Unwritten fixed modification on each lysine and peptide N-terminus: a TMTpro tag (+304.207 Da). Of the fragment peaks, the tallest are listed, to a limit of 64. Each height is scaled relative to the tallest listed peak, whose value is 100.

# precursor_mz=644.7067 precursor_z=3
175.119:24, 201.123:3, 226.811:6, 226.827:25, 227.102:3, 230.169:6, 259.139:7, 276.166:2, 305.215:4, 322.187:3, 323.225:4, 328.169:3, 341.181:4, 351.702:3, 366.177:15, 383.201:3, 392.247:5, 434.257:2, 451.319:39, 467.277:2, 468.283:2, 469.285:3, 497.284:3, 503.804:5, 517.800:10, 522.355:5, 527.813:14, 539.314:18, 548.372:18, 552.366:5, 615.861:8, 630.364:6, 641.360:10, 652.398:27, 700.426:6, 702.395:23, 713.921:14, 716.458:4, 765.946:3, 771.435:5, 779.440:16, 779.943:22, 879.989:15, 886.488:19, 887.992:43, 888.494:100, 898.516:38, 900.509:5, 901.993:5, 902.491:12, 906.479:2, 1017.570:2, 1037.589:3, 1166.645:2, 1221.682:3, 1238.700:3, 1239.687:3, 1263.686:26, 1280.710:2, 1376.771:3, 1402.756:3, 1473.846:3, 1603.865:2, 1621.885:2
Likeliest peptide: SFIPERPVPVMVTR [99%]
Calculated mass: 1931.0987 Da
Mass error: -0.2 ppm
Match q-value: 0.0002
Observed mass: 1931.098 Da
Stretches of unproven order: P4-E5, P7-V8, P9-V10
Peak annotations:
175.12	y_1
259.14	y_2-NH3
276.17	y_2
305.22	intact tag
328.17	PVM internal
351.70	y_6^2+
383.20	PER internal
392.25	b_1
517.80	b_6^2+
527.81	y_9^2+
539.31	b_2
615.86	b_8^2+
652.40	b_3
702.40	y_6
713.92	b_10^2+
779.44	b_11^2+
779.94	b_11^2+ 13C
898.52	y_8
1017.57	b_6-NH3
1037.59	y_9-NH3
1263.69	y_11-NH3
1280.71	y_11
1376.77	y_12-NH3

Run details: Digestion of the proteins employed trypsin. The mass spectrometer used for acquisition was Orbitrap Fusion Lumos.